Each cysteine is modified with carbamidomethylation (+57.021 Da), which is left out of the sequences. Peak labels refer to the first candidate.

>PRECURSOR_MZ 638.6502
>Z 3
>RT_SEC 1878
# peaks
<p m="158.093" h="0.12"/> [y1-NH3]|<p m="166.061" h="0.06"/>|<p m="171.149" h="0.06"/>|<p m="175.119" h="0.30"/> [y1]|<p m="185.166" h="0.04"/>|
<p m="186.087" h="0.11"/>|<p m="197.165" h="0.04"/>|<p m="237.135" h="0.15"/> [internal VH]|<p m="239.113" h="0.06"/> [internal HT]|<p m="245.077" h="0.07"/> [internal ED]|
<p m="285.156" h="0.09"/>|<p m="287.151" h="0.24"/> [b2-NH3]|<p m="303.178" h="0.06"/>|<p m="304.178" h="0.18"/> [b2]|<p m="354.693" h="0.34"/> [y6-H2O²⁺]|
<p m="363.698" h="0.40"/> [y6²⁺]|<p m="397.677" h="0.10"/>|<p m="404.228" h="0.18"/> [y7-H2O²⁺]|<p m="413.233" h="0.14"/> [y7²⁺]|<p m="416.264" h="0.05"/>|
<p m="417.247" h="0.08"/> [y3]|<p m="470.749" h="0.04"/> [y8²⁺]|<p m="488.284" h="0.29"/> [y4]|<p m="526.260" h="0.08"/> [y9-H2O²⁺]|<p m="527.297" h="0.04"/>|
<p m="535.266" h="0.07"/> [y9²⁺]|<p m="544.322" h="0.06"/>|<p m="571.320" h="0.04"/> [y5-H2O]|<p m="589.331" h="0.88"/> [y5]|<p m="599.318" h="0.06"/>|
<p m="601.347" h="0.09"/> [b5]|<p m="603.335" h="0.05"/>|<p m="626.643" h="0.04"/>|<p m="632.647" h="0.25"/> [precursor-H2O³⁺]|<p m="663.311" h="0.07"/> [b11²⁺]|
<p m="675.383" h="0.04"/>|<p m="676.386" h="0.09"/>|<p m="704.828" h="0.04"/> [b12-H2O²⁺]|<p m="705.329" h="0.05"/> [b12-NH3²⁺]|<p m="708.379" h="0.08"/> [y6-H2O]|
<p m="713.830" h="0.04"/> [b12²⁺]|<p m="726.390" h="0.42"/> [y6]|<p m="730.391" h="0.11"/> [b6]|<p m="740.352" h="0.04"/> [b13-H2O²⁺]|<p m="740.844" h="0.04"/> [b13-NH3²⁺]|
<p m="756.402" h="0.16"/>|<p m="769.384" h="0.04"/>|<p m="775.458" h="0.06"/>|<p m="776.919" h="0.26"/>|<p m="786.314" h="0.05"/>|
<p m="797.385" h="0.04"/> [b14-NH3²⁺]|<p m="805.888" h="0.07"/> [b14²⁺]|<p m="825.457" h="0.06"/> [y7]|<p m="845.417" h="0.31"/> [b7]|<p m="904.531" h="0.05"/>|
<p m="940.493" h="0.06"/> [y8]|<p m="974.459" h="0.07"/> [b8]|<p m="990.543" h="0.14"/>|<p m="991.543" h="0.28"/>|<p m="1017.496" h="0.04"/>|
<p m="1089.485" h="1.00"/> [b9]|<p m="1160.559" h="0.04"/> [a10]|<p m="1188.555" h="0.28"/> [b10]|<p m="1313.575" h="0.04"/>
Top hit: FRPTVEDEDVHTALER [0.99]
Modified residues: none
Precursor error: +0.5 ppm
Intensity explained: 76%
Bonds covered: 12 of 15
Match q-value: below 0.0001
From protein: Argininosuccinate lyase (argH, Q0RFB3)
Protein positions: 114-129
Observed mass: 1912.929 Da
Stretches of unproven order: F1-R2, P3-V5

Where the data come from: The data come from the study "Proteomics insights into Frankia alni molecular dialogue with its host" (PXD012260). Material from Frankia alni ACN14a was analysed. Protein cleavage by trypsin. MS instrument: Q Exactive.